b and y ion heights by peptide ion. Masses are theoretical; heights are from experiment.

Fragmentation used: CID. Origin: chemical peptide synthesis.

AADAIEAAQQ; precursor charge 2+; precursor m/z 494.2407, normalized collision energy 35
546.252,1000 y5
442.230,830 b5
417.209,610 y4
571.272,600 b6
642.309,280 b7
841.405,260 b9
713.346,250 b8
346.172,210 y3
275.135,120 y2
329.146,90 b4
659.336,80 y6
258.108,70 b3
147.076,50 y1
730.373,20 y7

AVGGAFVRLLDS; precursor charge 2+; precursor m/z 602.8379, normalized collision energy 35
550.317,1000 b11(2+)
984.599,854 b10
492.803,708 b10(2+)
1034.563,561 y10
849.483,512 y7
702.414,390 y6
503.261,317 b6
871.515,317 b9
758.431,244 b8
221.077,219 y2
356.193,195 b5
436.261,146 b9(2+)
517.785,146 y10(2+)
447.245,98 y4
920.520,98 y8
977.541,73 y9
334.161,49 y3
567.319,49 y11(2+)
285.156,24 b4
379.719,24 b8(2+)

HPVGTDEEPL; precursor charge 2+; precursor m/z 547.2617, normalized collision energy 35
865.369,1000 b8
229.155,660 y2
481.714,320 b9(2+)
736.326,50 b7
235.119,20 b2
358.197,20 y3
433.188,20 b8(2+)
492.257,20 b5
334.187,10 b3
607.283,10 b6

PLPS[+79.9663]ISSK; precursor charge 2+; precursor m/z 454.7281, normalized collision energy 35
406.202,1000 y7(2+)
698.312,590 y6
211.144,290 b2
349.660,280 y6(2+)
601.259,90 y5
321.177,70 y3
301.133,40 y5(2+)

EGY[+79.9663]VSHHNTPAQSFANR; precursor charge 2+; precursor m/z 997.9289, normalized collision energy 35
890.448,1000 y8
933.408,640 y16(2+)
1242.597,240 y11
991.496,230 y9
1105.538,220 y10
733.848,180 y13(2+)
594.299,120 y5
722.358,90 y6
783.382,90 y14(2+)
904.897,90 y15(2+)
507.267,60 y4
690.332,50 y12(2+)
793.395,50 y7
637.253,40 b11(2+)
753.260,40 b6
853.852,40 b15(2+)
1379.656,40 y12
621.802,30 y11(2+)
910.873,20 b16(2+)
1273.500,20 b11
1466.688,20 y13
1820.739,20 b16
445.728,10 y8(2+)
529.169,10 b4
1401.558,10 b12

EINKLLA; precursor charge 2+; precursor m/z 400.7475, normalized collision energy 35
558.361,1000 y5
356.224,850 b6(2+)
711.440,750 b6
203.139,650 y2
316.223,600 y3
243.134,400 b2
444.318,350 y4
598.356,250 b5
357.177,200 b3
279.684,100 y5(2+)
299.682,100 b5(2+)
336.226,100 y6(2+)
485.272,100 b4
671.445,50 y6

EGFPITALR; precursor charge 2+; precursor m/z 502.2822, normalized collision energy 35
670.425,1000 y6
335.716,940 y6(2+)
460.288,790 y4
288.203,350 y2
359.240,280 y3
334.140,260 b3
409.250,140 y7(2+)
175.119,120 y1
573.372,120 y5
187.071,70 b2
544.277,20 b5
817.493,20 y7
829.445,20 b8
431.193,10 b4

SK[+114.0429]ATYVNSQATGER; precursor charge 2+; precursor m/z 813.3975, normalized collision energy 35
862.401,1000 y8
1296.618,860 y12
961.470,820 y9
1225.581,650 y11
1124.533,590 y10
764.394,560 b6
748.358,410 y7
665.325,330 b5
533.268,290 y5
401.214,260 b3
462.231,230 y4
330.177,200 b2
661.326,160 y6
502.262,140 b4
878.437,140 b7
361.183,130 y3
1093.527,130 b9
1164.564,130 b10
1265.612,130 b11
965.469,80 b8
1451.676,80 b13
769.882,40 y13(2+)
661.820,30 b12(2+)
304.162,20 y2
431.704,10 y8(2+)
648.813,10 y12(2+)
1322.634,10 b12

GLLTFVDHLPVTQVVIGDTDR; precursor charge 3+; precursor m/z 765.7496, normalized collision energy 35
867.003,1000 b16(2+)
563.242,900 y5
810.461,860 b15(2+)
676.326,500 y6
775.394,450 y7
711.393,390 b13(2+)
895.514,300 b17(2+)
506.221,270 y4
391.194,140 y3
874.463,140 y8
601.822,130 y11(2+)
746.408,130 b7
953.028,100 b18(2+)
1192.672,80 b11
996.551,70 b9
883.467,60 b8
552.288,50 y10(2+)
650.349,50 y12(2+)
956.002,50 y17(2+)
1003.552,50 b19(2+)
388.201,40 y7(2+)
532.313,40 b5
547.306,40 b10(2+)
596.840,40 b11(2+)
1103.569,40 y10
647.364,30 b12(2+)
1061.065,30 b20(2+)
385.245,20 b4
437.735,20 y8(2+)
631.381,20 b6
706.891,20 y13(2+)
882.468,20 y16(2+)
1002.521,20 y9
1119.610,20 y20(2+)
1293.720,20 b12
498.779,10 b9(2+)
1006.526,10 y18(2+)
1202.638,10 y11

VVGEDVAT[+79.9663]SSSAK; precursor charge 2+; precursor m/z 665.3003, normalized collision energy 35
615.766,1000 y12(2+)
1131.457,540 y11
731.297,260 y7
566.232,210 y11(2+)
945.392,200 y9
599.304,120 b6
500.235,110 b5
830.366,100 y8
479.246,90 y5
385.208,70 b4
392.214,70 y4
199.144,60 b2
305.182,50 y3
256.166,20 b3
473.200,20 y9(2+)
537.721,20 y10(2+)
1183.488,20 b12
218.150,10 y2